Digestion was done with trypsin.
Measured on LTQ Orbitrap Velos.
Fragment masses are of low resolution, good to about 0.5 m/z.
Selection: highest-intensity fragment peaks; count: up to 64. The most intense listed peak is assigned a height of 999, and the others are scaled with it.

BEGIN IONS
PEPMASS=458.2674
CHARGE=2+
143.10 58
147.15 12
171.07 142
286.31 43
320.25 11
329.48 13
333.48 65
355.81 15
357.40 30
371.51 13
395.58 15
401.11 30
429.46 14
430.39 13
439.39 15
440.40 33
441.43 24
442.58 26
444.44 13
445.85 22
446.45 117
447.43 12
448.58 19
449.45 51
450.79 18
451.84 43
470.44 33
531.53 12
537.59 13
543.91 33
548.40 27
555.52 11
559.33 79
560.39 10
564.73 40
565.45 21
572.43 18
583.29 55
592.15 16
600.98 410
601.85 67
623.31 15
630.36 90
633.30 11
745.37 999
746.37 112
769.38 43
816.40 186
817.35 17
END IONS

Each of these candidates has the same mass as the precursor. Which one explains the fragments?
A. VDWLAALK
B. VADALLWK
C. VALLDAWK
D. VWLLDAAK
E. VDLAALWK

VADALLWK, option B. Matched b and y ion counts: 4 for A, 13 for B, 7 for C, 5 for D and 7 for E.

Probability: 99%
Interpreted peaks:
143.10,a2
171.07,b2
449.45,p-H2O 2+
559.33,y4
560.39,y4 isotope
583.29,b6
630.36,y5
745.37,y6
746.37,y6 isotope
769.38,b7
816.40,y7
817.35,y7 isotope